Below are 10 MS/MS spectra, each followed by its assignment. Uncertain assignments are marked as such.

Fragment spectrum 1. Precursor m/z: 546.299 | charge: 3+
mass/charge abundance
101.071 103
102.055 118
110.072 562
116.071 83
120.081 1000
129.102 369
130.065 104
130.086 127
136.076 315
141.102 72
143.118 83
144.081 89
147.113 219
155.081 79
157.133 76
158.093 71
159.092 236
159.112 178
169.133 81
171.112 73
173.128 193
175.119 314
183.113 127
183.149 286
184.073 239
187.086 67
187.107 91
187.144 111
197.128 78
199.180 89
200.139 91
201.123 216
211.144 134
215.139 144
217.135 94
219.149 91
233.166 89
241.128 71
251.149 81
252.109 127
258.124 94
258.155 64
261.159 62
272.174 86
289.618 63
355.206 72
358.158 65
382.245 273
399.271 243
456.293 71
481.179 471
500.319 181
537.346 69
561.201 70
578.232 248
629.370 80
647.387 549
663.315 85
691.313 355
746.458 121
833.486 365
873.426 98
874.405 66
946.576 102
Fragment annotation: none made
Candidate: no reliable match
Measured neutral mass: 1635.875 Da

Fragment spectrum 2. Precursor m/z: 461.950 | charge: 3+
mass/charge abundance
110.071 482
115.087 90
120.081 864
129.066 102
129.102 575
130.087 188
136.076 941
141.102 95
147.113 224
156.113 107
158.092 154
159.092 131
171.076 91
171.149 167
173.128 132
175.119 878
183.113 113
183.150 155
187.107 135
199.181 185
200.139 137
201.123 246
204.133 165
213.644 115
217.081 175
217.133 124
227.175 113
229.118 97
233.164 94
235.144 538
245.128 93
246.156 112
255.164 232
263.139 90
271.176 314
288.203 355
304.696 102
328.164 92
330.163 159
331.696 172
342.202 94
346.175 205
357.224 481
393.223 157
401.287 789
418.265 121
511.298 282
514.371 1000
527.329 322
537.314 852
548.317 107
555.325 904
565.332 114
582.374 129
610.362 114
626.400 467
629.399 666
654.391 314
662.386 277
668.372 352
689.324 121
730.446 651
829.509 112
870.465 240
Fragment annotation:
175.119 → y1 +R
288.203 → y2 +I
401.287 → y3 +I
514.371 → y4 +I
629.399 → y5 +D
730.446 → y6 +T
829.509 → y7 +V
357.224 → b3 +RVT
555.325 → b5 +PT
654.391 → b6 +V
870.465 → b8 +TD
158.092 → y1-NH3
271.176 → y2-NH3
120.081 → b2-NH3^2+
537.314 → b5-H2O
527.329 → a5
626.400 → a6
173.128 → internal-VT-CO
183.113 → internal-VT-H2O
199.181 → internal-II-CO
201.123 → internal-VT
217.081 → internal-TD
227.175 → internal-II
229.118 → internal-DI
330.163 → internal-TDI
342.202 → internal-DII
Candidate: RVTPTVTDIIIR
Confidence: secure
Protein match: 40S ribosomal protein S3 (crp-10, Q7RV52) | Position in protein: 43-54 | Measured neutral mass: 1382.828 Da | Order taken from the database: R1-T3, P4-T5

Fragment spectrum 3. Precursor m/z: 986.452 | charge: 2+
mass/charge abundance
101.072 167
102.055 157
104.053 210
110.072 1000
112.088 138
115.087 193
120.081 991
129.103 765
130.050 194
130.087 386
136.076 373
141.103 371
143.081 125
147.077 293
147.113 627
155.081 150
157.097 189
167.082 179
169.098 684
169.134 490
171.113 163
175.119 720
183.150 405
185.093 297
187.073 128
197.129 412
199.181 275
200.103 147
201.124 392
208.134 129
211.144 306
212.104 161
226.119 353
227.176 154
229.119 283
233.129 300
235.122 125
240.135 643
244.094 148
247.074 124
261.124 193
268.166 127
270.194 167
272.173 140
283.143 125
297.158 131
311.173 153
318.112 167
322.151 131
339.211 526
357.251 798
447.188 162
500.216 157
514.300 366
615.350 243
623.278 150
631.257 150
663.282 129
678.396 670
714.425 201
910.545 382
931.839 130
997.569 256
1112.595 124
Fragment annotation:
147.113 → y1 +K
357.251 → y3 +PL
678.396 → y6 +PSH
129.103 → y1-H2O
130.087 → y1-NH3
101.072 → a2
322.151 → internal-PSH
447.188 → internal-FDPS
623.278 → internal-PSSDHV
110.072 → imm H
120.081 → imm F
Candidate: AGS(ph)PSSDHVLFDPSHPLK via the M+1 peak
Confidence: outside chance
Alternative assignments: AGSPS(ph)SDHVLFDPSHPLK via the M+1 peak (outside chance); AGSPSS(ph)DHVLFDPSHPLK via the M+1 peak (outside chance)
Same sequence; the site is what is uncertain.
Measured neutral mass: 1970.889 Da (M+1 peak)

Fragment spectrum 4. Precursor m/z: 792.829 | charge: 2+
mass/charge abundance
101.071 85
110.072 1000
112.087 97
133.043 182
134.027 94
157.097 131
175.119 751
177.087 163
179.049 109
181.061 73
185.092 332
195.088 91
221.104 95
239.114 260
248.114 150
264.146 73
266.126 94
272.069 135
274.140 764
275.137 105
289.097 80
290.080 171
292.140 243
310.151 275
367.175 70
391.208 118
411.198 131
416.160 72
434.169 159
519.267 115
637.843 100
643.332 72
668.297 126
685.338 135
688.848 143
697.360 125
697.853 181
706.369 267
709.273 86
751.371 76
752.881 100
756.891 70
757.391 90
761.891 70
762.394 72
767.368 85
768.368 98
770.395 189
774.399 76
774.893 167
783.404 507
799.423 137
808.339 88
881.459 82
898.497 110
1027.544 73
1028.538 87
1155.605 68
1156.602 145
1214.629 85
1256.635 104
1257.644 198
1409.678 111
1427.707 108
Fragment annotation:
177.087 → y2 +SA
274.140 → y3 +P
434.169 → y4 +C(cam)
289.097 → b2 +C(cam)Q
709.273 → b6
808.339 → b7 +V
416.160 → y4-H2O
272.069 → b2-NH3
133.043 → a1
292.140 → internal-PGH
391.208 → internal-PGHV
519.267 → internal-PGHVQ
101.071 → imm Q
110.072 → imm H
Candidate: C(cam)QQ(deam)PGHVQSQC(cam)PSA
Confidence: uncertain
Alternative assignments: C(cam)Q(deam)QPGHVQSQC(cam)PSA (outside chance)
Same sequence; the site is what is uncertain.
Measured neutral mass: 1583.643 Da

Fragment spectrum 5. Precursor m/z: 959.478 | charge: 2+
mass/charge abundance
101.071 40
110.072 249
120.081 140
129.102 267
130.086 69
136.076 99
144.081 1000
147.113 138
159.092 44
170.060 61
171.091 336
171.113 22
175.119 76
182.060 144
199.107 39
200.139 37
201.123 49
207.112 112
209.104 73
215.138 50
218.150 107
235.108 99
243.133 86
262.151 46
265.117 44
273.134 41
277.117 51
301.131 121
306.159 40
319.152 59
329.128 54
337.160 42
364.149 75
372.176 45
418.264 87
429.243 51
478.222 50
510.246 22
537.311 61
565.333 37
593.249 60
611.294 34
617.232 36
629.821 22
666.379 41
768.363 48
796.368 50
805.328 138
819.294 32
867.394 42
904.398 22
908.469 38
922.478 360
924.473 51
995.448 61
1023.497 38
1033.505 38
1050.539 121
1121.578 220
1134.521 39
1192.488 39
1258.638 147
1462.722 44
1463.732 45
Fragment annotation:
175.119 → y1 +R
510.246 → y4 +GMF
611.294 → y5 +T
922.478 → y8 +PLT
1050.539 → y9 +Q
1121.578 → y10 +A
1258.638 → y11 +H
629.821 → y11^2+
243.133 → b2 +LE
372.176 → b3 +E
796.368 → b7
867.394 → b8 +A
995.448 → b9 +Q
1033.505 → y9-NH3
215.138 → a2
337.160 → internal-HAQ
101.071 → imm Q
110.072 → imm H
120.081 → imm F
Candidate: LEEMGVHAQPLTTGMFR via the M+1 peak
Confidence: secure
Protein match: Protein arg-6, mitochondrial (arg-6, P54898) | Position in protein: 165-181 | Measured neutral mass: 1916.941 Da (M+1 peak) | Order taken from the database: L1-E2, M4-V6, P10-T12, G14-F16

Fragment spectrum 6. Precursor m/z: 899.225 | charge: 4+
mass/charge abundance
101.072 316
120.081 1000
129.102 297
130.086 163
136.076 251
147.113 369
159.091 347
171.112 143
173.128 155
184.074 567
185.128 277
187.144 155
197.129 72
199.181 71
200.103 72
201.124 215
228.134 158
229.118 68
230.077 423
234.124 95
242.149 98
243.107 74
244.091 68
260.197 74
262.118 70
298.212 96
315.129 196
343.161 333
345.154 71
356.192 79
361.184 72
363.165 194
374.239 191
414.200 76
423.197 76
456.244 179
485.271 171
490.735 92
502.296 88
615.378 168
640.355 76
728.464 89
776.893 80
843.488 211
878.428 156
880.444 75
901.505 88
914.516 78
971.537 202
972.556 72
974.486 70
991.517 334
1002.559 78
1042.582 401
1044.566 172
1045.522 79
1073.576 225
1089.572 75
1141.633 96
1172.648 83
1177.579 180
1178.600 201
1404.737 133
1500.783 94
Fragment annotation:
147.113 → y1 +K
901.505 → y8
1002.559 → y9 +T
1073.576 → y10 +A
1172.648 → y11 +V
914.516 → y17^2+
363.165 → b3 +FSQ
129.102 → y1-H2O
130.086 → y1-NH3
345.154 → b3-H2O
343.161 → internal-IND
414.200 → internal-PSQT
101.072 → imm Q
120.081 → imm F
Candidate: FSQVATTSDPSQTLSTIIDVSLQVATGINDQVKK via the M+2 peak
Confidence: uncertain
Measured neutral mass: 3592.871 Da (M+2 peak)

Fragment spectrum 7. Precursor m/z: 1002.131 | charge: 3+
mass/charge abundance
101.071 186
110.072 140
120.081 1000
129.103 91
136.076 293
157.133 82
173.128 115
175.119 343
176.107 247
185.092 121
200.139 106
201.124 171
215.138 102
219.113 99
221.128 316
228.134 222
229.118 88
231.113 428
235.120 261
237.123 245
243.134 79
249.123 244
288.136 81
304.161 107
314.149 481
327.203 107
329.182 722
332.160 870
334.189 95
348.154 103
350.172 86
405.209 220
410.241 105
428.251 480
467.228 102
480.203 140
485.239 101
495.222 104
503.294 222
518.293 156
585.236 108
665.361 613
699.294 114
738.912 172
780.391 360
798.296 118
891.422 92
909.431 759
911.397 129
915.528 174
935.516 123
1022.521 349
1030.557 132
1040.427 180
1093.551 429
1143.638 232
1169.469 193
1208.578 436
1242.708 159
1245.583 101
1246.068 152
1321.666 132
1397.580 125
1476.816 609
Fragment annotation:
175.119 → y1 +R
304.161 → y2 +E
405.209 → y3 +T
518.293 → y4 +L
665.361 → y5 +F
780.391 → y6 +D
909.431 → y7 +E
1022.521 → y8 +I
1093.551 → y9 +A
1208.578 → y10 +D
1321.666 → y11 +L
249.123 → b2 +FT
350.172 → b3 +T
891.422 → y7-H2O
231.113 → b2-H2O
332.160 → b3-H2O
495.222 → b4-H2O
221.128 → a2
201.124 → internal-LD-CO
215.138 → internal-LT
229.118 → internal-LD
243.134 → internal-LE
480.203 → internal-PGMGH
110.072 → imm H
120.081 → imm F
136.076 → imm Y
Candidate: FTTYPGMGHSAC(cam)LEELDAIEDFLTER via the M+2 peak
Confidence: secure
Protein match: Acyl-protein thioesterase 1 (B2J23.070, Q9HFJ5) | Position in protein: 206-231 | Measured neutral mass: 3003.371 Da (M+2 peak) | Order taken from the database: F1-T2, Y4-E15

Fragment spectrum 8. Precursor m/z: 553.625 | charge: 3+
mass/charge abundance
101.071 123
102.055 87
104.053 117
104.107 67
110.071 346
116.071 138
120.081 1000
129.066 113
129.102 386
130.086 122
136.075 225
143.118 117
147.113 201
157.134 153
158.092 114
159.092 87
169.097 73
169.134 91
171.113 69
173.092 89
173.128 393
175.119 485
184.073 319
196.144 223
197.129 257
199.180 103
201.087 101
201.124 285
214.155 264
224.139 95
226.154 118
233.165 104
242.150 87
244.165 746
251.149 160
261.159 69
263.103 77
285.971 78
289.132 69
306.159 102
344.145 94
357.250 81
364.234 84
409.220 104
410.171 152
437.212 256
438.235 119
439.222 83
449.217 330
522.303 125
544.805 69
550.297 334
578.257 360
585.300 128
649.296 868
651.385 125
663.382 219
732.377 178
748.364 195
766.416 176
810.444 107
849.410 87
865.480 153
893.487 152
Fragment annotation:
175.119 → y1 +R
306.159 → y2 +M
449.217 → y3 +E(me)
578.257 → y4 +E
649.296 → y5 +A
748.364 → y6 +V
849.410 → y7 +T
437.212 → b4
550.297 → b5 +L
663.382 → b6 +L
810.444 → b7 +F
158.092 → y1-NH3
289.132 → y2-NH3
893.487 → b8-H2O
409.220 → a4
522.303 → a5
143.118 → internal-VA-CO
171.113 → internal-VA
173.092 → internal-AE-CO
173.128 → internal-TV-CO
201.087 → internal-AE
201.124 → internal-TV
233.165 → internal-LF-CO
251.149 → internal-LH
261.159 → internal-LF
344.145 → internal-AEE(me)
364.234 → internal-LHL
102.055 → imm E
104.053 → imm M
110.071 → imm H
120.081 → imm F
Candidate: ADLHLLFTVAEE(me)MR
Confidence: probable
Protein match: Multifunctional protein pyr-3 (pyr-3, Q7S8A6) | Position in protein: 1541-1554 | Measured neutral mass: 1657.853 Da | Order taken from the database: A1-H4

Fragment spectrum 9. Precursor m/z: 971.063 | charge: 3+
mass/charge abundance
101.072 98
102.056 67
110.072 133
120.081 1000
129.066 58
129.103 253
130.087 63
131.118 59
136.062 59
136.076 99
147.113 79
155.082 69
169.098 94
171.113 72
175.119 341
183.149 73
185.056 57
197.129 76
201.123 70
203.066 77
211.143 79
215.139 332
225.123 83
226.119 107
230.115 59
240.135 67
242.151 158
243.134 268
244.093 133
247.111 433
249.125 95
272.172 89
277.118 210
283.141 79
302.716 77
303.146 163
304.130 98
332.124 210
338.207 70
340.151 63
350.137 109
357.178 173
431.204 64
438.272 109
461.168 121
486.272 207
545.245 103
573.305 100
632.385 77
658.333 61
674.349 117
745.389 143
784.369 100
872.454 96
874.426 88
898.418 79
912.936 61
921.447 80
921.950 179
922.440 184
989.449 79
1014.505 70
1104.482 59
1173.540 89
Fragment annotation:
175.119 → y1 +R
486.272 → y4 +PVD
573.305 → y5 +S
674.349 → y6 +T
745.389 → y7 +A
874.426 → y8 +E
989.449 → y9 +D
1104.482 → y10 +D
203.066 → b2 +SD
350.137 → b3 +F
185.056 → b2-H2O
332.124 → b3-H2O
461.168 → b4-H2O
357.178 → internal-ATSP
102.056 → imm E
120.081 → imm F
Candidate: SDFEFNGLDDDKELT(ph)DDEATSPVDR via the M+1 peak
Confidence: uncertain
Alternative assignments: S(ph)DFEFN(deam)GLDDDKELTDDEATSPVDR (outside chance); S(ph)DFEFNGLDDDKELTDDEATSPVDR via the M+1 peak (outside chance)
Protein match: Mannosyl-oligosaccharide glucosidase (NCU01768, Q7RU87) | Position in protein: 961-985 | Measured neutral mass: 2910.167 Da (M+1 peak)

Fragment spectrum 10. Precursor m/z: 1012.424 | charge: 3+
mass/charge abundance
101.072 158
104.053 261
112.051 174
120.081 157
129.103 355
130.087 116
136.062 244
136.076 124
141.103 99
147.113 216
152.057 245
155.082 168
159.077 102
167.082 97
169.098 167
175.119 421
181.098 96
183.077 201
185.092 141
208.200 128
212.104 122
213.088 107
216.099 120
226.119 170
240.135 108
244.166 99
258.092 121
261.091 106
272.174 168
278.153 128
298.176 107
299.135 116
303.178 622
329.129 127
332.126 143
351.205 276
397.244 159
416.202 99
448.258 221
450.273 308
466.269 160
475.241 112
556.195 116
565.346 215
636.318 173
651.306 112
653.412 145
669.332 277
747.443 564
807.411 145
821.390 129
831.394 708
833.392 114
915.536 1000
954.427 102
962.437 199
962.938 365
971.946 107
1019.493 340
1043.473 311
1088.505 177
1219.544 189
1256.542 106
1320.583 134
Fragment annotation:
175.119 → y1 +R
475.241 → y3 +NW
831.394 → y6 +PQM
416.202 → y6^2+
1043.473 → y8 +PD
159.077 → b2 +AS
101.072 → imm Q
104.053 → imm M
Candidate: ASSSS(ph)ATLSAAGGGGATSSSGMQPDPQMNWR via the M+1 peak
Confidence: outside chance
Alternative assignments: ASSS(ph)SATLSAAGGGGATSSSGMQPDPQMNWR via the M+1 peak (outside chance); ASS(ph)SSATLSAAGGGGATSSSGMQPDPQMNWR via the M+1 peak (outside chance); ASSSSAT(ph)LSAAGGGGATSSSGMQPDPQMNWR via the M+1 peak (outside chance)
Same sequence; the site is what is uncertain.
Measured neutral mass: 3034.250 Da (M+1 peak)

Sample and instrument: In terms of species, the sample is from Neurospora crassa. Digest: trypsin. The experiment used Q Exactive as its mass spectrometer.